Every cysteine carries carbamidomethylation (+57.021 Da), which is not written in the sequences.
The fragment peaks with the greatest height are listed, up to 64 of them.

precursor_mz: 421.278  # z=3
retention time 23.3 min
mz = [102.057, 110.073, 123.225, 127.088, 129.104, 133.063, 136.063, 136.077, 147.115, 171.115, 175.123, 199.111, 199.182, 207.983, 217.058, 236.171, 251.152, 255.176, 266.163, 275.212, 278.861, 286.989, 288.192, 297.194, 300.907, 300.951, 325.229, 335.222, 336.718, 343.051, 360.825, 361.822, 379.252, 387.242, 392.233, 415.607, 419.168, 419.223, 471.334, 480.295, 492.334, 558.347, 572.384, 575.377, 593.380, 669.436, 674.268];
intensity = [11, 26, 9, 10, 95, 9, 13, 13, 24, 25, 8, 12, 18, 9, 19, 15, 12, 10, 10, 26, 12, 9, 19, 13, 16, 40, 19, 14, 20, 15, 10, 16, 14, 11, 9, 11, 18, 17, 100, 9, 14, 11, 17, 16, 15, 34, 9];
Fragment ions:
ion	m/z
y1	147.12
y2	275.21
y4	471.33
y4++	236.17
y5	572.38
y6	669.44
y6++	335.22
b2	266.16
b3	379.25
b4	492.33
b5	593.38
b5++	297.19
b10++	558.35
y1-H2O	129.10
b5-H2O	575.38
b5-H2O++	288.19
b6-H2O++	336.72
b7-H2O++	387.24
int(TP-CO)	171.12
int(TP)	199.11
int(HI)	251.15
int(PVK)	325.23
imm H	110.07
Proposed peptides: {"KHILTPTPVKK": 0.99}
Chemical formula: C59H104N16O14
Calculated mass: 1260.7918 Da
Intensity explained: 64%
Cleavages seen: 8 of 10
Source protein: Methionyl-tRNA formyltransferase (fmt, A0A1D2JXB8)
Species: Brochothrix thermosphacta
Precursor neutral mass: 1260.812 Da
Stretches of unproven order: K1-H2, P8-V9

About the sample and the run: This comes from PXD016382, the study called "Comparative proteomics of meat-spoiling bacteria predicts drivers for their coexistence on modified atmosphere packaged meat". Experimental condition: material: bacterial cells; medium: meat simulation medium; time: exponential growth phase. The proteins had been digested by trypsin. For these measurements the instrument was Q Exactive HF-X and fragmentation was done by HCD.